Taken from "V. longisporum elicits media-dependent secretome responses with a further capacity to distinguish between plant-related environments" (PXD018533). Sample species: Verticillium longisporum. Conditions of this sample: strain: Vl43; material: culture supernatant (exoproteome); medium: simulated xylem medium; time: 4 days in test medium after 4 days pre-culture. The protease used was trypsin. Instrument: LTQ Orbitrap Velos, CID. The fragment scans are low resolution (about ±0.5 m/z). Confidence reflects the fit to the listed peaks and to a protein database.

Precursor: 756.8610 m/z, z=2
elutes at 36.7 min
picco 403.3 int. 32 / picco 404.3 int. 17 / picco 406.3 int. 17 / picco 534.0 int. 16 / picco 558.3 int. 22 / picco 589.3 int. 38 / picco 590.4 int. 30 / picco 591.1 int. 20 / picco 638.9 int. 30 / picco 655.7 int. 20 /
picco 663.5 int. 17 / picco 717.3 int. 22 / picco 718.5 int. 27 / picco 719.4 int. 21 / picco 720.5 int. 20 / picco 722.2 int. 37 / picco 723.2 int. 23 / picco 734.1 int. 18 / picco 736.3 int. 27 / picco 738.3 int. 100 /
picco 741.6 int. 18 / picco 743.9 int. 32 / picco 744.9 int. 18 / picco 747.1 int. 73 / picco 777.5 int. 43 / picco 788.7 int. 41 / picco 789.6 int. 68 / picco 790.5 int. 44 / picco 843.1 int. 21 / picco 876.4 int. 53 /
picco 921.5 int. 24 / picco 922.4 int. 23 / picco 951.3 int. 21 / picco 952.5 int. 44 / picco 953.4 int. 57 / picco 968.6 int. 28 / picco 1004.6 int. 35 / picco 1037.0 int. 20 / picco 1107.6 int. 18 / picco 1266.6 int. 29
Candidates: {"FVDFQVNEQC[+57.0215]VK": 0.99}
Precursor mass error: -0.3 ppm
Backbone bonds with an ion: 6 of 11
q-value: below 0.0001
Observed mass: 1511.707 Da
Assignments: 876.4 [y7] | 777.5 [y6] | 1004.6 [y8] | 1266.6 [y10] | 736.3 [b6] | 718.5 [b6-18] | 1107.6 [b9] | 663.5 [y5] | 406.3 [y3]